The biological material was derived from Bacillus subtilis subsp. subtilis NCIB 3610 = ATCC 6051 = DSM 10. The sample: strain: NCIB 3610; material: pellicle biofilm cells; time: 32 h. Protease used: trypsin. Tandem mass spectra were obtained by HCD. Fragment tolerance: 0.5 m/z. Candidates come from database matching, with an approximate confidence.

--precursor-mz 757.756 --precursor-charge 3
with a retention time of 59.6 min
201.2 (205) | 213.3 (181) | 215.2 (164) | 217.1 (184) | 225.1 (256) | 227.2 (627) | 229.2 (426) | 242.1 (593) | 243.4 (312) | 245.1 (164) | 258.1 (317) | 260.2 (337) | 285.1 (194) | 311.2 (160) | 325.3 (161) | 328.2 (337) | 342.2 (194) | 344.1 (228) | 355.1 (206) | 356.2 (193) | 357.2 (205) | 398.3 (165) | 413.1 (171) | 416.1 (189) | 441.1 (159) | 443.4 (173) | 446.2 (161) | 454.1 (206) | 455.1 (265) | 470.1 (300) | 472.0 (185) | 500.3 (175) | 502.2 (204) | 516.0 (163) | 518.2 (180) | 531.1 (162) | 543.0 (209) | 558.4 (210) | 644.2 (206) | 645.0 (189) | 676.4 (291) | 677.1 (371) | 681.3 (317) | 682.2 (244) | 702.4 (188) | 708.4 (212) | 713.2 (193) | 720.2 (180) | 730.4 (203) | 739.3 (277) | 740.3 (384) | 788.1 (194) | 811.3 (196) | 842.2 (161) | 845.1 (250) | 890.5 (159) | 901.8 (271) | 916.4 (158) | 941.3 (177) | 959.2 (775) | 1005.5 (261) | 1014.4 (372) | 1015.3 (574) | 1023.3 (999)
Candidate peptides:
- LLQDIDLVKEVDMLKEELK | confident
Mods: none; Chemical formula: C101H175N23O33S; Cleavages seen: 10 of 18; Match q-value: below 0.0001; From protein: DNA-directed RNA polymerase subunit beta' (rpoC, P37871); Protein positions: 178-196
Matched peaks: {"260.2": "y2+", "518.2": "y4+", "890.5": "y7+", "1005.5": "y8+", "681.3": "y11++", "845.1": "y14++", "901.8": "y15++", "959.2": "y16++", "1023.3": "y17++", "227.2": "b2+", "355.1": "b3+", "470.1": "b4+", "811.3": "b7+", "242.1": "y2-H2O+", "500.3": "y4-H2O+"}